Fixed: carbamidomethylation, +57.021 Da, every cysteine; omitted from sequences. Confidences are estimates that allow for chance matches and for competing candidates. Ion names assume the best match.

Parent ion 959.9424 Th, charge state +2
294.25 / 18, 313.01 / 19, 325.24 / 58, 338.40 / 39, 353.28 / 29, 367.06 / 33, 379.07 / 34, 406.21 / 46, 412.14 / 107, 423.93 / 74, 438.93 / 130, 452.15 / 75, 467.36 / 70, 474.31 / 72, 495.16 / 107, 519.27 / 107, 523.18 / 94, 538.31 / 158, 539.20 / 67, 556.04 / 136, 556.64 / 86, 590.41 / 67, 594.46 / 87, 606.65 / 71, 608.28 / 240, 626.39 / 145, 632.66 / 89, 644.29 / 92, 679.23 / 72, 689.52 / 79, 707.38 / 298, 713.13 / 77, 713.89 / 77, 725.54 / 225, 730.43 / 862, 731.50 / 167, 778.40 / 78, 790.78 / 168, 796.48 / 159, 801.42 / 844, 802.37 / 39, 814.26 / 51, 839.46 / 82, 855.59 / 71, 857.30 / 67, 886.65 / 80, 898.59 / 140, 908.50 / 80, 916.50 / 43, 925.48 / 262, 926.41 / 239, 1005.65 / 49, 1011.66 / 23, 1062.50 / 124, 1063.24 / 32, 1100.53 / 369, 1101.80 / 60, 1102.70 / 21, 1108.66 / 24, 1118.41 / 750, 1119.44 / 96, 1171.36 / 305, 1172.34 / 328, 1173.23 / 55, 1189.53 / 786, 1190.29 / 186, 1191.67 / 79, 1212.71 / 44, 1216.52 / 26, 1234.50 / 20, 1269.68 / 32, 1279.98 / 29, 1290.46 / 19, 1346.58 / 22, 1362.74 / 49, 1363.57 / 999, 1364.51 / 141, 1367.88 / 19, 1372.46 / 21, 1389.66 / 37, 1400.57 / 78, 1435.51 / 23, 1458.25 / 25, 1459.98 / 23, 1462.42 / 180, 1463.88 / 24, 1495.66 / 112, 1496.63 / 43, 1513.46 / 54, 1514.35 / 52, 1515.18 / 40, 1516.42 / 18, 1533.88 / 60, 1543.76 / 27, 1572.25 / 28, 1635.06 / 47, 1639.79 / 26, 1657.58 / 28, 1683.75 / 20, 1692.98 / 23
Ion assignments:
m/z 406.21: y4
m/z 519.27: y5
m/z 730.43: y7
m/z 801.42: y8
m/z 1005.65: y10
m/z 1062.50: y11
m/z 1191.67: y12
m/z 1363.57: y14
m/z 1462.42: y15
m/z 556.04: b6
m/z 857.30: b9
m/z 1118.41: b12
m/z 1189.53: b13
m/z 1400.57: b15
m/z 1657.58: b18
m/z 1346.58: y14-17
m/z 538.31: b6-18
m/z 839.46: b9-18
m/z 1100.53: b12-18
m/z 1269.68: b14-17
m/z 1495.66: b16-18
m/z 1639.79: b18-18
m/z 731.50: y7 isotope
m/z 802.37: y8 isotope
m/z 1119.44: b12 isotope
m/z 1364.51: y14 isotope
Best hit: GLNTAVGDEGGFAPNLGSNE 99%
Formula: C80H123N23O32 | Precursor mass error: -0.1 ppm | Share of listed intensity explained: 52% | Bond coverage: 10 of 19 | Organism: Bacillus subtilis | Precursor neutral mass: 1917.870 Da | Residues whose order the peaks leave open: G1-A5, G7-D8, G11-F12, P14-N15, G17-S18, N19-E20

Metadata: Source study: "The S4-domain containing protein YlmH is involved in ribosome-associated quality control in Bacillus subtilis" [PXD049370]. Sample organism: Bacillus subtilis subsp. subtilis str. 168. Sample conditions: strain: 168; material: cells; medium: LB; extract: anti-FLAG affinity pull-down, in-gel tryptic digest. Digestion protease: trypsin. Mass spectrometer: Q Exactive Plus. Fragments were measured at unit resolution, so match them within 0.5 m/z.